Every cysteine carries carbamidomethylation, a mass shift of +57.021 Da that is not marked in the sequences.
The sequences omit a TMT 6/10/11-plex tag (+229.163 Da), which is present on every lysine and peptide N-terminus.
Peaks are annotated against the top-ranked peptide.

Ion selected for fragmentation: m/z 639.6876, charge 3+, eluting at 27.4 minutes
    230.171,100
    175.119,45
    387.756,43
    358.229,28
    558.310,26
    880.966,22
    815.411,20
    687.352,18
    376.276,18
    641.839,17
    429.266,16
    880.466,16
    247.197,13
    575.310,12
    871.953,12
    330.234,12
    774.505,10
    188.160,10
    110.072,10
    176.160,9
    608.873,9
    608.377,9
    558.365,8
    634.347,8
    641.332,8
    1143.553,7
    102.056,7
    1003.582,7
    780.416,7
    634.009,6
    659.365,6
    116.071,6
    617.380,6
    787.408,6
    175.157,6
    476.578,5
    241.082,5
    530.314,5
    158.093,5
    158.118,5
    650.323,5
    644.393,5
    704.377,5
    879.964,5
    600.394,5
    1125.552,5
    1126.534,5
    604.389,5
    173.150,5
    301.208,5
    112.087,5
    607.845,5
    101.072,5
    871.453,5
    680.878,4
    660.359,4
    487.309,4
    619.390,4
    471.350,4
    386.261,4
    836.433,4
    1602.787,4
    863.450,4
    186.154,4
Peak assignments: 101.072 is imm Q, 102.056 is imm E, 112.087 is imm R-NH3, 158.093 is y1-NH3, 175.119 is y1, 230.171 is intact tag, 330.234 is a1, 358.229 is b1, 387.756 is y4++, 429.266 is b2, 471.350 is internal LK, 487.309 is internal KE, 530.314 is a3, 558.310 is b3, 600.394 is internal LKE, 634.009 is precursor-NH3+++, 634.347 is precursor-NH3+++ M+1, 644.393 is y3-NH3, 687.352 is b4, 774.505 is y4, 780.416 is y11++, 815.411 is b5, 863.450 is b11-NH3++, 1003.582 is y6, 1143.553 is b8
Possible identities:
1. QAEEQVNDLKER | 99%
Modified residues: only the fixed ones
Elemental formula: C75[13C]8H139N21[15N]2O28
Backbone bonds with an ion: 8 of 11
Taxon: Mus musculus
Stretches of unproven order: N7-D8, L9-E11

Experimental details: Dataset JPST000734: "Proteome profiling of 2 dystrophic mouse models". The specimen is from Mus musculus. Digestion protease: trypsin. Instrument: Q Exactive, HCD.